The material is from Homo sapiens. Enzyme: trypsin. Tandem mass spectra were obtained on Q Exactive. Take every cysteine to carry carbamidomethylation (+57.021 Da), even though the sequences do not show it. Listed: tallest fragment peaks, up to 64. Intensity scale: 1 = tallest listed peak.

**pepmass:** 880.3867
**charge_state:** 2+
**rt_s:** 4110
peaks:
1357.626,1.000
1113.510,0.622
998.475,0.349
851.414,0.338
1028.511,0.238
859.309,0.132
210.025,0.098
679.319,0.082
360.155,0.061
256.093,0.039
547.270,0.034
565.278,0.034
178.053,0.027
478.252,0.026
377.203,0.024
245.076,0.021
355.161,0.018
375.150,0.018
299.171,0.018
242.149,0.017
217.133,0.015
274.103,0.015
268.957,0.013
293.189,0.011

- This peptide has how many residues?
  It contains 16 residues.

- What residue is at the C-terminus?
  Residue: lysine (K).

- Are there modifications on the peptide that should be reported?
  No, none to report.

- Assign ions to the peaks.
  [(245.076, "DE internal"), (256.093, "b3-H2O"), (274.103, "b3"), (360.155, "PFD internal"), (377.203, "y3"), (478.252, "y4"), (547.270, "y5-H2O"), (565.278, "y5"), (679.319, "y12++"), (851.414, "y8"), (998.475, "y9"), (1113.510, "y10"), (1357.626, "y12")]

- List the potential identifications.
  1) ASDEPFDFGTQSTTEK (high, 99%)

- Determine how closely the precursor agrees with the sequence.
  With a calculated m/z of 880.3865, the error comes to +0.2 ppm.

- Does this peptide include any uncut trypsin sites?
  None.

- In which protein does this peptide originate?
  Atypical kinase COQ8A, mitochondrial (COQ8A, Q8NI60), residues 571 to 586.

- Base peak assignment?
  m/z 1357.626 represents y12, namely the last 12 residues (PFDFGTQSTTEK), charge 1+.